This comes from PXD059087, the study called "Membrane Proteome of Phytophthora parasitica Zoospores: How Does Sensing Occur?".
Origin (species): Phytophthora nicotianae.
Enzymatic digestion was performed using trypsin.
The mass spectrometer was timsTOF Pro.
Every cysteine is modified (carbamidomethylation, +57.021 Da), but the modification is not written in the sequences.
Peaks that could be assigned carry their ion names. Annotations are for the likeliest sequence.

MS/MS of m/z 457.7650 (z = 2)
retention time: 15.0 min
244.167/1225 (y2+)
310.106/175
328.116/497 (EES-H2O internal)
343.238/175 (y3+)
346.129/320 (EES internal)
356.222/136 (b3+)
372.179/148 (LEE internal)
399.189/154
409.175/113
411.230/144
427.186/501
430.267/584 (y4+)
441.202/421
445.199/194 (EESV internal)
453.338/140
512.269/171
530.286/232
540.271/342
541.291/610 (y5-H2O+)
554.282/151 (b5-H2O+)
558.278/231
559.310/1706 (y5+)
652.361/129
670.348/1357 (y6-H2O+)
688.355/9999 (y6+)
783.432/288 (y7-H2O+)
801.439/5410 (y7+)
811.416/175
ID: LLEESVPK [99%]
Theoretical neutral mass: 913.5120 Da
Precursor mass error: +3.7 ppm
Explained intensity: 89%
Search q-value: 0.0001
Observed mass: 913.515 Da
Order taken from the database: P7-K8